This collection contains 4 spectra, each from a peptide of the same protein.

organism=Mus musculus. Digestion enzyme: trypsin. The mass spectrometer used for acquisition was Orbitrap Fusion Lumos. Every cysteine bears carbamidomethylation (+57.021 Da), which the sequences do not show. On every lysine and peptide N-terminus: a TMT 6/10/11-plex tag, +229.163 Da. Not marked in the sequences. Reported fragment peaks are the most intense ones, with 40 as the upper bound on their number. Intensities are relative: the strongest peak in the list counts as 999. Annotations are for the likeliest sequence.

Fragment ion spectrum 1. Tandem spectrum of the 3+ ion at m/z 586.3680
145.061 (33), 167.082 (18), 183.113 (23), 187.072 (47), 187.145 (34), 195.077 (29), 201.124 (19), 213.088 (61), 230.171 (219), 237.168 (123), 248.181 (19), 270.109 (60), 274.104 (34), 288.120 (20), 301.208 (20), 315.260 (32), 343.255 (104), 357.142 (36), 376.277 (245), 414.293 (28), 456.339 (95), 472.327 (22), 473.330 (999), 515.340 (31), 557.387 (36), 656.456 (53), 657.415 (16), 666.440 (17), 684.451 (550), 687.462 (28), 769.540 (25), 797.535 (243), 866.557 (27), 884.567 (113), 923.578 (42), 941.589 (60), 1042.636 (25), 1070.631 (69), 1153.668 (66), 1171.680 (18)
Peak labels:
ion	m/z
y1 +K	376.28
y2 +P	473.33
y2 2+	237.17
y4 +TL	687.46
b1 +L	343.26
b2 +L	456.34
b4 +EV	684.45
b5 +L	797.54
b6 +S	884.57
b7 +G	941.59
b8 +E	1070.63
b9 +T	1171.68
b4-H2O	666.44
b6-H2O	866.56
b7-H2O	923.58
b9-H2O	1153.67
a1	315.26
a3	557.39
a4	656.46
a5	769.54
a8	1042.64
int. SG	145.06
int. LS-H2O	183.11
int. GE	187.07
int. LS	201.12
int. GET-H2O	270.11
int. SGE	274.10
int. GET	288.12
tag ion	230.17
Putative peptide: LLEVLSGETLPK (very strong, 99%)

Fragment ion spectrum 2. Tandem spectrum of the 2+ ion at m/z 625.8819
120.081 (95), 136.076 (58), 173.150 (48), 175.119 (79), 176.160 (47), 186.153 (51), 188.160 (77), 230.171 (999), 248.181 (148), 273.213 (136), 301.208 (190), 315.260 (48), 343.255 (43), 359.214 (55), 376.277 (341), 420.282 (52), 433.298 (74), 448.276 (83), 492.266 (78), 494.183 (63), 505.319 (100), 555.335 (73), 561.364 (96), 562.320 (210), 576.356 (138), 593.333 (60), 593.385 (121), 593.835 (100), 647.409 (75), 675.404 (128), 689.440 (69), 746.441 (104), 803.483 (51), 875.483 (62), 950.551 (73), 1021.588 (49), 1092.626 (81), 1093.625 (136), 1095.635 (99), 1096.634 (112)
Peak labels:
ion	m/z
y1 +K	376.28
y2 +E	505.32
y3 +A	576.36
y4 +L	689.44
y5 +N	803.48
y6 +F	950.55
b1 +A	301.21
b2 +F	448.28
b3 +N	562.32
b4 +L	675.40
b5 +A	746.44
b6 +E	875.48
a1	273.21
a2	420.28
a4	647.41
Imm-F	120.08
tag ion	230.17
Putative peptide: AFNLAEK (very strong, 99%)

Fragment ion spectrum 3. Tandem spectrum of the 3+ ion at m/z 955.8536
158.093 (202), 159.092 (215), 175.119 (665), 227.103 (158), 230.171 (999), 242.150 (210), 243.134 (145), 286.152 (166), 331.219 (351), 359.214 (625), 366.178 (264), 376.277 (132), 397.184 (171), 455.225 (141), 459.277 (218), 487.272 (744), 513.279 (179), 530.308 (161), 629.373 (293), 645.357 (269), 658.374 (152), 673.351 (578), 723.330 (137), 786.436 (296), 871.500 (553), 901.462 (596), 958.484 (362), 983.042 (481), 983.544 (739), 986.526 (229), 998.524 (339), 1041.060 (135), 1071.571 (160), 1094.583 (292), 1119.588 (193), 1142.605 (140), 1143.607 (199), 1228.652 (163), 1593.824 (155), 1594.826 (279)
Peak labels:
ion	m/z
y1 +R	175.12
y4 +VQQ	530.31
y5 +V	629.37
y7 +LE	871.50
y8 +D	986.53
y10 +LE	1228.65
y17 2+	983.04
b1 +E	359.21
b2 +Q	487.27
b3 +W	673.35
b4 +L	786.44
b5 +N[+0.9840]	901.46
b6 +G	958.48
b7 +L	1071.57
b8 +A	1142.61
y1-NH3	158.09
y2-NH3	286.15
y4-NH3	513.28
y13-NH3	1593.82
a1	331.22
a2	459.28
a3	645.36
int. PE	227.10
int. GLA	242.15
int. LE	243.13
Imm-W	159.09
tag ion	230.17
y17 2+ isotope	983.54
b8 isotope	1143.61
y13-NH3 isotope	1594.83
Putative peptide: EQWLN[+0.9840]GLALPERLEDLEVVQQR (very strong, 99%)

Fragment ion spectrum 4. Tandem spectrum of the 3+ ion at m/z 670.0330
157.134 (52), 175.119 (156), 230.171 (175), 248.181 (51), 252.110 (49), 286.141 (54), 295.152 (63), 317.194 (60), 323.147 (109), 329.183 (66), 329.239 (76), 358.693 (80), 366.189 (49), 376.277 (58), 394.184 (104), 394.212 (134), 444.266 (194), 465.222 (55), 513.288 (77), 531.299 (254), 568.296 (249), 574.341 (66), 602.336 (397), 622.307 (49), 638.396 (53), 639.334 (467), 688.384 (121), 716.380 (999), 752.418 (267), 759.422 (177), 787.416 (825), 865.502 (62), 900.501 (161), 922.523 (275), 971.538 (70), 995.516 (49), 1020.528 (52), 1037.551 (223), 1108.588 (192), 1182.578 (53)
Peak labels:
ion	m/z
y1 +R	175.12
y3 +AA	317.19
y6 +GGH	568.30
y7 +A	639.33
y8 +I	752.42
y9 +L	865.50
y10 +G	922.52
y11 +N[+0.9840]	1037.55
y12 +A	1108.59
b1 +V	329.24
b2 +D	444.27
b3 +S	531.30
b4 +A	602.34
b5 +N	716.38
b6 +A	787.42
b7 +L	900.50
b8 +A	971.54
y7-NH3	622.31
y11-NH3	1020.53
b3-H2O	513.29
a4	574.34
a5	688.38
a6	759.42
int. GGH	252.11
int. N[+0.9840]GL	286.14
int. AGGH	323.15
tag ion	230.17
Putative peptide: VDSANALAN[+0.9840]GLIAGGHAAR (very strong, 99%)

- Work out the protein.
  Spectrin beta chain (Sptbn2, Q68FG2).